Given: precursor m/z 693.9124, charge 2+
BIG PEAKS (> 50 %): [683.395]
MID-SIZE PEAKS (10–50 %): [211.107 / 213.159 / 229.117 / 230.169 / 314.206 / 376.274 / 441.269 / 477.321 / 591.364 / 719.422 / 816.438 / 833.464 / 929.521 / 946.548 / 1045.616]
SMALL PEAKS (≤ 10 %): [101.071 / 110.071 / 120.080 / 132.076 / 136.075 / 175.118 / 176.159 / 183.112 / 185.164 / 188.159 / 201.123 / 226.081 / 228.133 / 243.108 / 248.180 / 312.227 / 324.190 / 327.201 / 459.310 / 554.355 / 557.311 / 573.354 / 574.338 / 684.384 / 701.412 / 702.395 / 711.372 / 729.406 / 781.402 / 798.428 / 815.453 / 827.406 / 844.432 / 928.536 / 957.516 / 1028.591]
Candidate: [+42.0106]-SVIVLNQNTK[+229.1629]
Probability: 0.99
Other possibilities: nothing close
Modifications: acetylation on the N-terminus and a TMT 6/10/11-plex tag on K10
Share of listed intensity explained: 74%
Bond coverage: 8 of 9
Observed mass: 1385.810 Da
Order not fixed by the main ion series: S1-V2
Peak assignments: 376.274 (y1) | 477.321 (y2) | 591.364 (y3) | 719.422 (y4) | 833.464 (y5) | 946.548 (y6) | 1045.616 (y7) | 229.117 (b2) | 441.269 (b4) | 554.355 (b5) | 459.310 (y2-H2O) | 573.354 (y3-H2O) | 574.338 (y3-NH3) | 701.412 (y4-H2O) | 702.395 (y4-NH3) | 815.453 (y5-H2O) | 816.438 (y5-NH3) | 928.536 (y6-H2O) | 929.521 (y6-NH3) | 1028.591 (y7-NH3) | 211.107 (b2-H2O) | 324.190 (b3-H2O) | 201.123 (a2) | 314.206 (a3) | 185.164 (int(VI-CO)) | 213.159 (int(VI)) | 228.133 (int(LN)) | 243.108 (int(NQ)) | 312.227 (int(VIV)) | 327.201 (int(VLN)) | 101.071 (imm(Q)) | 230.169 (intact tag)

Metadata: Taxon: Nematostella vectensis. Conditions of this sample: material: decellularized mesoglea (extracellular matrix). Protein cleavage by trypsin. The peptides were measured on Q Exactive.